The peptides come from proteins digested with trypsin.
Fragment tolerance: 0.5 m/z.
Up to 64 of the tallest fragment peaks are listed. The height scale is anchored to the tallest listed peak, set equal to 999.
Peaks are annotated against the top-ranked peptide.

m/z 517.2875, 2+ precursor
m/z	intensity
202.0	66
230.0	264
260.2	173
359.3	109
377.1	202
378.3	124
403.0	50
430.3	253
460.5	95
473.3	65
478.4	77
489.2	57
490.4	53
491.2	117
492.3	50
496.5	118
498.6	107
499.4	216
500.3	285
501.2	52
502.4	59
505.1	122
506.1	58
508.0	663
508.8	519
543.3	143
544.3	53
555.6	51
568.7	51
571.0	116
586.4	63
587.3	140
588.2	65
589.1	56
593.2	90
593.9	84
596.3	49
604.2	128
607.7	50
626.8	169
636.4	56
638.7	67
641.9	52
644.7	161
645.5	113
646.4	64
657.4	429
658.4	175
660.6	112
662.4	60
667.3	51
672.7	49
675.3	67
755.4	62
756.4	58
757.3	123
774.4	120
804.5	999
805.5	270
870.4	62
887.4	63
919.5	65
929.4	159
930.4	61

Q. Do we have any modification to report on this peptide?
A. Negative.

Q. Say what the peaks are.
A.
y2 +LK	260.2
y3 +V	359.3
y4 +A	430.3
y5 +I	543.3
y6 +N	657.4
y7 +F	804.5
y8 +D	919.5
y8(2+)	460.5
b2 +ND	230.0
b3 +F	377.1
b4 +N	491.2
b5 +I	604.2
b6 +A	675.3
b7 +V	774.4
b8 +L	887.4
b5-17	587.3
b7-17	757.3
b8-17	870.4
a2	202.0
precursor-18(2+)	508.0
b4 isotope	492.3
y5 isotope	544.3
b5-17 isotope	588.2
y6 isotope	658.4
y7 isotope	805.5

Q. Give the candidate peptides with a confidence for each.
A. NDFNIAVLK [0.99]